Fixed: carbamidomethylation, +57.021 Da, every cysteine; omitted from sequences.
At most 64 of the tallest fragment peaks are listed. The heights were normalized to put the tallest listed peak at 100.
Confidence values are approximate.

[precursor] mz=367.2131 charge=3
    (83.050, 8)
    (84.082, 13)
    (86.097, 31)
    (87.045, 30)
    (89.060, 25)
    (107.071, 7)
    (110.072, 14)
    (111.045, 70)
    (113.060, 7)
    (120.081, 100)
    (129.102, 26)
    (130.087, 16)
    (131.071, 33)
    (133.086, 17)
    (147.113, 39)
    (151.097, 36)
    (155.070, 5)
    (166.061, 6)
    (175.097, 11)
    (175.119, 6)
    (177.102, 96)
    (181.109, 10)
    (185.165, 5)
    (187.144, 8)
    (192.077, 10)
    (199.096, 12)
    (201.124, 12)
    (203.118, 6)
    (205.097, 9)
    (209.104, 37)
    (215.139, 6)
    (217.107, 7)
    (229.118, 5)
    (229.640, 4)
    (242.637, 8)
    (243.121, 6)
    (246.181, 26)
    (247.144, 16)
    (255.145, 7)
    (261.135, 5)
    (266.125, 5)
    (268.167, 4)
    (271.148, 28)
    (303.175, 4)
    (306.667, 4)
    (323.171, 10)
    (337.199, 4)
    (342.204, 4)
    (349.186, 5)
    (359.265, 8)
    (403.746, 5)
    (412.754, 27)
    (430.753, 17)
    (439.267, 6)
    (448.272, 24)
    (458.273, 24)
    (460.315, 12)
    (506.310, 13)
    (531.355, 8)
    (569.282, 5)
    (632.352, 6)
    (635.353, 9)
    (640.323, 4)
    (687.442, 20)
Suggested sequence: GFAHGVATIVK
P(correct): 99%
Modifications: none
Elemental formula: C51H82N14O13
Calculated monoisotopic mass: 1098.6186 Da
Mass error: -1.0 ppm
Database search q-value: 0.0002
Protein match: Citrate transport protein (WBGene00114954, A0A454XVN8)
Position in protein: 164-174
Peak identities:
84.082  imm(K-NH3)
86.097  imm(L/I)
110.072  imm(H)
120.081  imm(F)
129.102  y1-H2O+
130.087  y1-NH3+
147.113  y1+
177.102  a2+
181.109  internal AH-CO
187.144  internal TI-CO
205.097  b2+
209.104  internal AH
215.139  internal TI
246.181  y2+
266.125  internal AHG
359.265  y3+
403.746  y8-H2O++
412.754  y8++
439.267  y9-H2O++
448.272  y9++
460.315  y4+
531.355  y5+
569.282  b6+
640.323  b7+
687.442  y7+

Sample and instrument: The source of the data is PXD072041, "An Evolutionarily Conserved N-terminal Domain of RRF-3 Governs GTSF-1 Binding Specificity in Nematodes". Organisms in this study: Caenorhabditis briggsae and Pristionchus pacificus. Conditions of this sample: material: whole animals (gravid adults); genotype: wild type; treatment: IgG control (rabbit IgG); time: adult; extract: immunoprecipitation. Proteins were cut into peptides with trypsin. Fragment spectra were generated by HCD and measured on Q Exactive Plus.